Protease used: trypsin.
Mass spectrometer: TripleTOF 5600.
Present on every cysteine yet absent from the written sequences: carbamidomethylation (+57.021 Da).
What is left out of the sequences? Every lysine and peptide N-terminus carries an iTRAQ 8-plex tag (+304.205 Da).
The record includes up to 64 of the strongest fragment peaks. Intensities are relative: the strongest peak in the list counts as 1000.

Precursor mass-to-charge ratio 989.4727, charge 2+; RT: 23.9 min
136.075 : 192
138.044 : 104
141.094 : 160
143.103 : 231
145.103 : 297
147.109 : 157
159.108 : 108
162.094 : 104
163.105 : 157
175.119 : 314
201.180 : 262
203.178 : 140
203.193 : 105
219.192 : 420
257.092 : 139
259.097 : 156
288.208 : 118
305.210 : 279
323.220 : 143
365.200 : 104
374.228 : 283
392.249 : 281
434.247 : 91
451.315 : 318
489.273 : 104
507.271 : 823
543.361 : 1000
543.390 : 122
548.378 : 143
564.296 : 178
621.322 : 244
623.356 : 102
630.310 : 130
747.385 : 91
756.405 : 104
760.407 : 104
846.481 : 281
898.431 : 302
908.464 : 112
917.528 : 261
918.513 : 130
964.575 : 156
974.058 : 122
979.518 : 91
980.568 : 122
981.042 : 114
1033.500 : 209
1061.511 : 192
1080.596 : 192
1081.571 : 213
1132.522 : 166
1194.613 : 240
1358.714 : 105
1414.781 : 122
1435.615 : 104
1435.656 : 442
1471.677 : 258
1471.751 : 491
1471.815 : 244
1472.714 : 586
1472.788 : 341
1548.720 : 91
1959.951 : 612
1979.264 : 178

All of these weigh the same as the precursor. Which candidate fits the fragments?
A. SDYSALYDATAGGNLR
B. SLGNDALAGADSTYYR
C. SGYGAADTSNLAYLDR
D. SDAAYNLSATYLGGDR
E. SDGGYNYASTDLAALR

Choice E, SDGGYNYASTDLAALR.

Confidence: firm, 99%
Peak assignments: 136.075 is Y immonium, 175.119 is y1+, 288.208 is y2+, 392.249 is b1+, 489.273 is b2-H2O+, 507.271 is b2+, 543.361 is y5+, 564.296 is b3+, 621.322 is b4+, 846.481 is y8+, 898.431 is b6+, 917.528 is y9+, 1132.522 is b8+, 1194.613 is y11+, 1435.615 is b11+, 1471.751 is y14+, 1548.720 is b12+